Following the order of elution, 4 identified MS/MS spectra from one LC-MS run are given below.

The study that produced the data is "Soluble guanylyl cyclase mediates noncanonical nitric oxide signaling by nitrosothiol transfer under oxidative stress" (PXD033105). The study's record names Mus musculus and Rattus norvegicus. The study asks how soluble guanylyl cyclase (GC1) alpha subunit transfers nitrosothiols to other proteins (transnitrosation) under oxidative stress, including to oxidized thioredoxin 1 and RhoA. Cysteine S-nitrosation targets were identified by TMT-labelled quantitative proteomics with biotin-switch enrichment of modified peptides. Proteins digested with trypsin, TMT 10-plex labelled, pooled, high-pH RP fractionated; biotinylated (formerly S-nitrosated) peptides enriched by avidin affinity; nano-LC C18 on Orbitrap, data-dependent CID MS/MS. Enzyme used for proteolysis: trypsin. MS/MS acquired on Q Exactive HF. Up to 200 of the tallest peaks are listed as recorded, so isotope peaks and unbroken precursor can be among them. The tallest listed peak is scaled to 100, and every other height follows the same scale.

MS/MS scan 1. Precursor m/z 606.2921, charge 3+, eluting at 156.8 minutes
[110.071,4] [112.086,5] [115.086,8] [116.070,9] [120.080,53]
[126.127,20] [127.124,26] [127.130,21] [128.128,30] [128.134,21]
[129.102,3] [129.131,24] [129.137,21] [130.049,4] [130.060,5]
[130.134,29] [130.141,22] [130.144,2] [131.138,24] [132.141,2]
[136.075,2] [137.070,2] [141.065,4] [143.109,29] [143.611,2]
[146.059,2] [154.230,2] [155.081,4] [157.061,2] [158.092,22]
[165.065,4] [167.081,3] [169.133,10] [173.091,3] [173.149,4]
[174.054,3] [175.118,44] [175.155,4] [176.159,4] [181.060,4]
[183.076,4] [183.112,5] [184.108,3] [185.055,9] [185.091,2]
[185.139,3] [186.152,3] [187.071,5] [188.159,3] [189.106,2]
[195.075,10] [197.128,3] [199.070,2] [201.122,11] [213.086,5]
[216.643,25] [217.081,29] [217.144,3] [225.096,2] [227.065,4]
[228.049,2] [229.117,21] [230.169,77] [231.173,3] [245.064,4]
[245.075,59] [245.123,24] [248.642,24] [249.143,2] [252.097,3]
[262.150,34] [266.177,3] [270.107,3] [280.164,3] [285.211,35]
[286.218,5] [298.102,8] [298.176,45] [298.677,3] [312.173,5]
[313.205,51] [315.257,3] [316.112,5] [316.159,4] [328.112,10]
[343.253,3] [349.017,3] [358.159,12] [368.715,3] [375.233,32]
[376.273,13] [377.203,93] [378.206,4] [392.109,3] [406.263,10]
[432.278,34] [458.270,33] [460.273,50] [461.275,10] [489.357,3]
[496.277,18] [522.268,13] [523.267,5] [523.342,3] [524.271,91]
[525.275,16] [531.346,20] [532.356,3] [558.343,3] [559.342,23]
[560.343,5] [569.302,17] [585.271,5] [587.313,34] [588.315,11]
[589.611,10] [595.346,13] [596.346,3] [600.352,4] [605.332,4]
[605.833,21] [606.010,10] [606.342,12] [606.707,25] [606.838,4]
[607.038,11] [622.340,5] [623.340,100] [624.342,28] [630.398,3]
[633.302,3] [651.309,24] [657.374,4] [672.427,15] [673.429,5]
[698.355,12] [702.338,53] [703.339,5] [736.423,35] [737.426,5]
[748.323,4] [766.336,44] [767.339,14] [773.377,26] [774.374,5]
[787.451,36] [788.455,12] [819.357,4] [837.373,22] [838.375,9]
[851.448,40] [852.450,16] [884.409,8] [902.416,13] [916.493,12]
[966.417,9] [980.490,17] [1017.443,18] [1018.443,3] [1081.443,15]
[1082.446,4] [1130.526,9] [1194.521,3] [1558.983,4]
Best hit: [+229.1629]-M[+15.9949]FVLDEADEM[+15.9949]LSR
Probability: 99%
Molecular formula: C74[13C]4H126N17[15N]O27S2
Neutral mass: 1815.854 Da
Annotation:
mz,ion
175.12,y1
262.15,y2
375.23,y3
522.27,y4
651.31,y5
766.34,y6
837.37,y7
966.42,y8
1081.44,y9
1194.52,y10
377.20,b1
524.27,b2
623.34,b3
736.42,b4
851.45,b5
980.49,b6
158.09,y1-NH3
245.12,y2-NH3
458.27,y4-CH4SO
587.31,y5-CH4SO
633.30,y5-H2O
702.34,y6-CH4SO
748.32,y6-H2O
773.38,y7-CH4SO
819.36,y7-H2O
902.42,y8-CH4SO
1017.44,y9-CH4SO
1130.53,y10-CH4SO
460.27,b2-CH4SO
559.34,b3-CH4SO
672.43,b4-CH4SO
787.45,b5-CH4SO
916.49,b6-CH4SO
496.28,a2
595.35,a3
183.11,int LS-H2O
187.07,int AD
201.12,int LS
217.08,int DE-CO
227.07,int DE-H2O
229.12,int LD
245.08,int DE
298.10,int DEA-H2O
316.11,int DEA
358.16,int LDE
392.11,int DEM[+15.9949]
112.09,R-NH3 immonium
120.08,F immonium
230.17,intact tag
126.13,reporter
127.12,reporter
127.13,reporter
128.13,reporter
128.13,reporter
129.13,reporter
129.14,reporter
130.13,reporter
130.14,reporter
130.14,reporter
131.14,reporter
132.14,reporter M+1
231.17,intact tag M+1
378.21,b1 M+1
461.28,b2-CH4SO M+1
523.27,y4 M+1
525.28,b2 M+1
560.34,b3-CH4SO M+1
588.32,y5-CH4SO M+1
596.35,a3 M+1
624.34,b3 M+1
673.43,b4-CH4SO M+1
703.34,y6-CH4SO M+1
737.43,b4 M+1
767.34,y6 M+1
774.37,y7-CH4SO M+1
788.46,b5-CH4SO M+1
838.38,y7 M+1
852.45,b5 M+1
1018.44,y9-CH4SO M+1
1082.45,y9 M+1

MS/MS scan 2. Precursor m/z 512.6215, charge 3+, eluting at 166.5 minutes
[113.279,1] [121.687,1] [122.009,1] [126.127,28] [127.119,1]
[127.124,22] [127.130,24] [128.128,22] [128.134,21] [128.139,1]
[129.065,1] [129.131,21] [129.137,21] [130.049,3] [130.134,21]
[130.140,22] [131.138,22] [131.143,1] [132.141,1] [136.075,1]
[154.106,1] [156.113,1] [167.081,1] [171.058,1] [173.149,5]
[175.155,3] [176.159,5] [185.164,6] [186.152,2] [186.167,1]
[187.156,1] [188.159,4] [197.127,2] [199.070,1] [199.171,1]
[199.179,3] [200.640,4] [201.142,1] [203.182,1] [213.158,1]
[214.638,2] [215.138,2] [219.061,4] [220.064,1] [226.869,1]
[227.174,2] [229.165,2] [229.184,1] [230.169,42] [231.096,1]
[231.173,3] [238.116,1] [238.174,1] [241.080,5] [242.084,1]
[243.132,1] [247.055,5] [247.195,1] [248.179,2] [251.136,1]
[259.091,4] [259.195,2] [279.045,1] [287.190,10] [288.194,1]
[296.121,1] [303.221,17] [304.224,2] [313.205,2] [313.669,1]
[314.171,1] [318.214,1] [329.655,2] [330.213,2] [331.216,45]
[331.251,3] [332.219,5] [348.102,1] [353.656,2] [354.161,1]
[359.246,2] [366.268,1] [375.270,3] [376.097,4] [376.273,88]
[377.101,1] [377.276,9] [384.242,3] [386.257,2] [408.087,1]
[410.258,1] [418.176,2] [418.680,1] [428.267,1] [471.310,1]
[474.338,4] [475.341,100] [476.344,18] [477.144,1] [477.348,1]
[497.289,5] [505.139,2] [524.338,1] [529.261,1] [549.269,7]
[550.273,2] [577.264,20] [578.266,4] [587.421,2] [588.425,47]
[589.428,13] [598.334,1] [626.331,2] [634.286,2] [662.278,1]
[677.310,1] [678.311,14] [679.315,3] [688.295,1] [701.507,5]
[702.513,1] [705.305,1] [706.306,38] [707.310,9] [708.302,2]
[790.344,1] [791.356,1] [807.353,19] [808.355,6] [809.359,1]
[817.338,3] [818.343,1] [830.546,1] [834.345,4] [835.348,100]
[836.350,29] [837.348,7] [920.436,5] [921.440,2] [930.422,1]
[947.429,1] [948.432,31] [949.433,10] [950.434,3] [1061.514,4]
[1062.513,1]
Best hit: [+229.1629]-TPC[+45.9877]EEILVK[+229.1629]
Probability: 99%
Molecular formula: C62[13C]8H120N12[15N]2O19S2
Neutral mass: 1534.843 Da
Annotation:
mz,ion
376.27,y1
475.34,y2
238.17,y2(2+)
588.43,y3
701.51,y4
830.55,y5
331.22,b1
428.27,b2
577.26,b3
706.31,b4
835.35,b5
948.43,b6
1061.51,b7
359.25,y1-NH3
410.26,b2-H2O
688.30,b4-H2O
817.34,b5-H2O
930.42,b6-H2O
303.22,a1
549.27,a3
678.31,a4
807.35,a5
920.44,a6
185.16,int LV-CO
199.18,int IL-CO
213.16,int LV
215.14,int EI-CO
219.06,int PC[+45.9877]-CO
227.17,int IL
231.10,int EE-CO
241.08,int EE-H2O
243.13,int EI
247.06,int PC[+45.9877]
259.09,int EE
279.05,int C[+45.9877]E
376.10,int PC[+45.9877]E
408.09,int C[+45.9877]EE
505.14,int PC[+45.9877]EE
230.17,intact tag
126.13,reporter
127.12,reporter
127.12,reporter
127.13,reporter
128.13,reporter
128.13,reporter
128.14,reporter
129.13,reporter
129.14,reporter
130.13,reporter
130.14,reporter
131.14,reporter
131.14,reporter
132.14,reporter M+1
186.17,int LV-CO M+1
220.06,int PC[+45.9877]-CO M+1
231.17,intact tag M+1
242.08,int EE-H2O M+1
304.22,a1 M+1
332.22,b1 M+1
377.10,int PC[+45.9877]E M+1
377.28,y1 M+1
476.34,y2 M+1
477.35,y2 M+2
550.27,a3 M+1
578.27,b3 M+1
589.43,y3 M+1
679.32,a4 M+1
702.51,y4 M+1
707.31,b4 M+1
808.36,a5 M+1
809.36,a5 M+2
818.34,b5-H2O M+1
836.35,b5 M+1
837.35,b5 M+2
921.44,a6 M+1
949.43,b6 M+1
950.43,b6 M+2
1062.51,b7 M+1

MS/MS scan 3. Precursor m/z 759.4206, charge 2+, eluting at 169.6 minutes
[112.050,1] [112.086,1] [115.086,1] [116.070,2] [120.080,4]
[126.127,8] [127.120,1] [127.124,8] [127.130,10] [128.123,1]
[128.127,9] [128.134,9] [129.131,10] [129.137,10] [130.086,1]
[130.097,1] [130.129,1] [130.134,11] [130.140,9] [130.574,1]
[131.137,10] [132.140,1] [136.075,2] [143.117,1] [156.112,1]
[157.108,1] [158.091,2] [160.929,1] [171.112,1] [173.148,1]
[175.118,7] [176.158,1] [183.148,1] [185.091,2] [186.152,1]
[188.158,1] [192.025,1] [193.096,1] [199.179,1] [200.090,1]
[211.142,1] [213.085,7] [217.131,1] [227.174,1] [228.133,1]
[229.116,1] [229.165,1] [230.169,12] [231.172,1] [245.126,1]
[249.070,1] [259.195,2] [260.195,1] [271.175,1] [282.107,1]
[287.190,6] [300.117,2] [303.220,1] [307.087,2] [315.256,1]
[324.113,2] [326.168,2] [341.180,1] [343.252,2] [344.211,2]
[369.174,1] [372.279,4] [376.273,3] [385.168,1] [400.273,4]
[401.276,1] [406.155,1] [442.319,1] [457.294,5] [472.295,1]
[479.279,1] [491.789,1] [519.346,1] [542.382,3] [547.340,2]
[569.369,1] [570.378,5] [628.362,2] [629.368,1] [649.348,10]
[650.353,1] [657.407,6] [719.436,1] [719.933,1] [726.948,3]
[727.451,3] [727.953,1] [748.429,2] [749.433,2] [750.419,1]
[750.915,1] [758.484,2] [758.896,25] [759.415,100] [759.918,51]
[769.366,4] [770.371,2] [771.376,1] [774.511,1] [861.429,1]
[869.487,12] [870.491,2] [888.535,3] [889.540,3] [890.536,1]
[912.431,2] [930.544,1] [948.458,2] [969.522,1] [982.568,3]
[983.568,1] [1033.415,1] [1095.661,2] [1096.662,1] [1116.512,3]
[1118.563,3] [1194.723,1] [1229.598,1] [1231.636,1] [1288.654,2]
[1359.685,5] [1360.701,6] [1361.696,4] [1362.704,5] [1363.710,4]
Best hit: [+229.1629]-GLGLSPDLIVC[+45.9877]R
Probability: 99%
Molecular formula: C63[13C]4H117N16[15N]O18S2
Neutral mass: 1516.827 Da
Annotation:
mz,ion
175.12,y1
324.11,y2
649.35,y5
861.43,y7
948.46,y8
1118.56,y10
1231.64,y11
287.19,b1
400.27,b2
457.29,b3
570.38,b4
657.41,b5
869.49,b7
982.57,b8
1095.66,b9
1194.72,b10
157.11,y1-H2O
158.09,y1-NH3
307.09,y2-NH3
406.16,y3-NH3
259.20,a1
372.28,a2
542.38,a4
750.42,precursor-H2O(2+)
759.42,precursor(2+)
143.12,int LG-CO
171.11,int LG
185.09,int SP
199.18,int LI-CO
213.09,int PD
227.17,int LI
229.12,int DL
249.07,int VC[+45.9877]
282.11,int SPD-H2O
300.12,int SPD
326.17,int PDL
112.09,R-NH3 immonium
230.17,intact tag
126.13,reporter
127.12,reporter
127.12,reporter
127.13,reporter
128.12,reporter
128.13,reporter
128.13,reporter
129.13,reporter
129.14,reporter
130.13,reporter
130.13,reporter
130.14,reporter
131.14,reporter
132.14,reporter M+1
231.17,intact tag M+1
260.20,a1 M+1
401.28,b2 M+1
650.35,y5 M+1
750.92,precursor-H2O(2+) M+1
759.92,precursor(2+) M+1
870.49,b7 M+1
983.57,b8 M+1
1096.66,b9 M+1

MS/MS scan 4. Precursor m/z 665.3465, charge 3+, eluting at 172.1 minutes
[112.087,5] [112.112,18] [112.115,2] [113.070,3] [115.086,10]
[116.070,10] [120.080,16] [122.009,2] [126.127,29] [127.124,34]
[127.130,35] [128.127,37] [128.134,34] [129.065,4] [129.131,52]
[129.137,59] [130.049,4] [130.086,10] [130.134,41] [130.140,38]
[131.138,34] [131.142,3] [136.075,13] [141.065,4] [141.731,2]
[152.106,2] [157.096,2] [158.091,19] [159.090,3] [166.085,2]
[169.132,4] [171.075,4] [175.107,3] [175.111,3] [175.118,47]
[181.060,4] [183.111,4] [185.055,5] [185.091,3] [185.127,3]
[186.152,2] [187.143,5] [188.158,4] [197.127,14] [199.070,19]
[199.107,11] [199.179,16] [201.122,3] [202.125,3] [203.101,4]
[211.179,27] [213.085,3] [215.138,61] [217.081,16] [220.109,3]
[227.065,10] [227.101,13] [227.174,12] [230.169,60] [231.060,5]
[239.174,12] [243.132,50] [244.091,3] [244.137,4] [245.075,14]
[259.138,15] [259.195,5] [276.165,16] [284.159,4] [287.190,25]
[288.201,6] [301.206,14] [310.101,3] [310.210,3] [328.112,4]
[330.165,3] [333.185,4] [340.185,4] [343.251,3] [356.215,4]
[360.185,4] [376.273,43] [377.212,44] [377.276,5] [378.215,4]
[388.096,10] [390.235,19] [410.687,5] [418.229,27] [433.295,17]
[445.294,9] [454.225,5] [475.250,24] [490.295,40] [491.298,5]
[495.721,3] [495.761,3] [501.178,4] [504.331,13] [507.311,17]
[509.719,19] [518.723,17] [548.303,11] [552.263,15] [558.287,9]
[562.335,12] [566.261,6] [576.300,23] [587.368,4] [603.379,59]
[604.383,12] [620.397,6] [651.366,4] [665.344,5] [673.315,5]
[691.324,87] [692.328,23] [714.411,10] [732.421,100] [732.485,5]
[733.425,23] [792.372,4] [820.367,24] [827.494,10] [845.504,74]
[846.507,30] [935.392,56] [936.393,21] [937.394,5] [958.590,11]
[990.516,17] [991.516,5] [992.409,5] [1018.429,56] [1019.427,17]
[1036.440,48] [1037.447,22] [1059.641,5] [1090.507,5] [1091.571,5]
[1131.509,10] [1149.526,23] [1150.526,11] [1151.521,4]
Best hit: [+229.1629]-GMGTDEDTLIEILTTR
Probability: 99%
Molecular formula: C81[13C]4H145N20[15N]O31S
Neutral mass: 1993.018 Da
Annotation:
mz,ion
175.12,y1
276.17,y2
377.21,y3
490.30,y4
603.38,y5
732.42,y6
845.50,y7
958.59,y8
1059.64,y9
287.19,b1
418.23,b2
475.25,b3
576.30,b4
691.32,b5
820.37,b6
935.39,b7
1036.44,b8
1149.53,b9
158.09,y1-NH3
259.14,y2-NH3
360.19,y3-NH3
714.41,y6-H2O
827.49,y7-H2O
558.29,b4-H2O
673.32,b5-H2O
1018.43,b8-H2O
1131.51,b9-H2O
259.20,a1
390.24,a2
548.30,a4
792.37,a6
665.34,precursor(3+)
175.11,int TT-CO
185.09,int TT-H2O
187.14,int TL-CO
197.13,int TL-H2O
199.07,int TD-H2O
199.18,int LI-CO
203.10,int TT
215.14,int TL
217.08,int TD
227.07,int DE-H2O
227.17,int LI
243.13,int IE
245.08,int DE
330.17,int DTL
356.22,int LIE
112.09,R-NH3 immonium
230.17,intact tag
126.13,reporter
127.12,reporter
127.13,reporter
128.13,reporter
128.13,reporter
129.13,reporter
129.14,reporter
130.13,reporter
130.14,reporter
131.14,reporter
131.14,reporter
244.14,int IE M+1
378.22,y3 M+1
491.30,y4 M+1
604.38,y5 M+1
692.33,b5 M+1
733.43,y6 M+1
846.51,y7 M+1
936.39,b7 M+1
937.39,b7 M+2
1019.43,b8-H2O M+1
1037.45,b8 M+1
1150.53,b9 M+1
1151.52,b9 M+2